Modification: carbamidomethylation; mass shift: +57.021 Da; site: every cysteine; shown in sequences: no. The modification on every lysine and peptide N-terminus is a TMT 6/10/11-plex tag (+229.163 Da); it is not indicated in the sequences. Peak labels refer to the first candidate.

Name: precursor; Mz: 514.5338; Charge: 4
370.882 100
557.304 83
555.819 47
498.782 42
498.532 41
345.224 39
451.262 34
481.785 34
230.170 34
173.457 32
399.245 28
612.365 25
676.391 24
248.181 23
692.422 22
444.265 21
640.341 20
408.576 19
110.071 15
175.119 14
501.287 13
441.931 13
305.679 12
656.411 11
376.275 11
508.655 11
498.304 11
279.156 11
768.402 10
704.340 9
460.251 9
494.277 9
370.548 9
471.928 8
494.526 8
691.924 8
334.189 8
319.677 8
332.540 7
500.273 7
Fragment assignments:
175.119 → y1
345.224 → y3
460.251 → y4
557.304 → y5
279.156 → y5²⁺
704.340 → y6
444.265 → b2
501.287 → b3
319.677 → b4²⁺
498.304 → b5²⁺
332.540 → b5³⁺
555.819 → b6²⁺
370.882 → b6³⁺
612.365 → b7²⁺
408.576 → b7³⁺
676.391 → b8²⁺
451.262 → b8³⁺
500.273 → b9³⁺
640.341 → y6-CH4SO
768.402 → y7-CH4SO
498.532 → precursor-CH4SO⁴⁺
110.071 → H immonium
230.170 → cleaved tag
498.782 → precursor-CH4SO⁴⁺ M+1
Matches:
* VDGHKDIQM(+15.99)PDGIR | 99%
Chemical formula: C82[13C]8H149N23[15N]2O27S
Monoisotopic mass: 2054.0985 Da
Share of listed intensity explained: 72%
Cleavages seen: 11 of 13
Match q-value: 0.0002
Protein's organism: Homo sapiens
Precursor neutral mass: 2054.106 Da

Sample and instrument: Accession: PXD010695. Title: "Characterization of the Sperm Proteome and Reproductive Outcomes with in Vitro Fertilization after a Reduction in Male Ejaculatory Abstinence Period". The biological source of the sample is Homo sapiens. Protein digestion was performed with trypsin. Measured on Orbitrap Fusion (HCD).